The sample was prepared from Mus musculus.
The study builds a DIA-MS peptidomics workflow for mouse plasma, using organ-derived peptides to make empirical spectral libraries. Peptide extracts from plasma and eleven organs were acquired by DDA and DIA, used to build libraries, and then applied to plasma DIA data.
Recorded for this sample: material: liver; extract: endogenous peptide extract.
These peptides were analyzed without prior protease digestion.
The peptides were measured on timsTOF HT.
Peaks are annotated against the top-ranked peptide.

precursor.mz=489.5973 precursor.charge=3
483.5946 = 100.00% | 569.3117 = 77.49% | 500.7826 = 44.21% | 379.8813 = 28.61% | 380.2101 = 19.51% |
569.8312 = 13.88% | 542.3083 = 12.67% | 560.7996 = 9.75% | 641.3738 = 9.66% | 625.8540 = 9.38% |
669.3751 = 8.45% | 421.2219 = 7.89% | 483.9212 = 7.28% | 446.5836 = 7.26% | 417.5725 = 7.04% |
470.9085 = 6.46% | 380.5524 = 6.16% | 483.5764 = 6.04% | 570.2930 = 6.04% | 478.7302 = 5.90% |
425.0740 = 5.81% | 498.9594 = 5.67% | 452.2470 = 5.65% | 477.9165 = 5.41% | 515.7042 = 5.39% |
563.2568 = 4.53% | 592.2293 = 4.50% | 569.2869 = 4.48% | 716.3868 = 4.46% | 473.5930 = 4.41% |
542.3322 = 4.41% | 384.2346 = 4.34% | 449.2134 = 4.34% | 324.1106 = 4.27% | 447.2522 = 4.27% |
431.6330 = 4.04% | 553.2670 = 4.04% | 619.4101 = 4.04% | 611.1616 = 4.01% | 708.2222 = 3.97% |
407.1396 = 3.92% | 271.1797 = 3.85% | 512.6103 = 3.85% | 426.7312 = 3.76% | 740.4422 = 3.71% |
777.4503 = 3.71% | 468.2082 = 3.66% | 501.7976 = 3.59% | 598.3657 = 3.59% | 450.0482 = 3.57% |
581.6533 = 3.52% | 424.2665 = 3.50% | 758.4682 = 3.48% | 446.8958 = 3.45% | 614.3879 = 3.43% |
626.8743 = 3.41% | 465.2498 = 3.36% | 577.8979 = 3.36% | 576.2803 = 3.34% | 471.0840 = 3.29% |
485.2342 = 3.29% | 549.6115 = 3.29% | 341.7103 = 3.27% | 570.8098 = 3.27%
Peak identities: 271.18 is y2-NH3; 417.57 is y10+++; 446.58 is y11+++; 449.21 is b4-H2O; 483.59 is p-H2O+++; 483.92 is p-NH3+++; 500.78 is y8++; 542.31 is y4-NH3; 560.80 is y9-NH3++; 563.26 is b5-H2O; 569.31 is y9++; 625.85 is y10++; 641.37 is y5-NH3; 669.38 is y11++; 740.44 is y6-NH3
Top candidate: ESIHNEVVDRLR
Conf.: good, 90%
Mods: none | Calculated mass: 1465.7637 Da | Mass error: +4.3 ppm | Share of listed intensity explained: 54% | Backbone bonds with an ion: 4 of 11 | Taxon: Mus musculus | Order not fixed by the main ion series: N5-R12